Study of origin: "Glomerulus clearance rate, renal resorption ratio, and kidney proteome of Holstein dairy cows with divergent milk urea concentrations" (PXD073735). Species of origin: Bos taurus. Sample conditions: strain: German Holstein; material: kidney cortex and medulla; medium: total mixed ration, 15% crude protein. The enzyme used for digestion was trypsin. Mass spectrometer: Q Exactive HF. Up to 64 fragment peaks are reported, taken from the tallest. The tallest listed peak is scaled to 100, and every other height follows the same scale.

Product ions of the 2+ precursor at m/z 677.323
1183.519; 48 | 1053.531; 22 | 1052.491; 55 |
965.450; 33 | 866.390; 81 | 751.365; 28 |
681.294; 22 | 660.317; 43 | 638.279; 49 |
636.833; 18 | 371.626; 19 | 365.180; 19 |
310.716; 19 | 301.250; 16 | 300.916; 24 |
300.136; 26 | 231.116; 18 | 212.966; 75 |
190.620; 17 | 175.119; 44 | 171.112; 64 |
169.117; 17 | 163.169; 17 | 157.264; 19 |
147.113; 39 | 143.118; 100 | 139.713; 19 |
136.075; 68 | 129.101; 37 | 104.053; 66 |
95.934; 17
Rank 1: AVMSVDLGSESMK [very high, 99%]
Molecular formula: C55H96N14O21S2
Calculated mass: 1352.6316 Da
Explained intensity: 56%
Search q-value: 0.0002
Organism: Bos taurus
Specificity: one end was not made by the enzyme
Identified fragments:
147.113  y1+
365.180  y3+
638.279  y6+
751.365  y7+
866.390  y8+
965.450  y9+
1052.491  y10+
1183.519  y11+
171.112  b2+
129.101  y1-H2O+
143.118  a2+
231.116  VM internal
104.053  Imm-M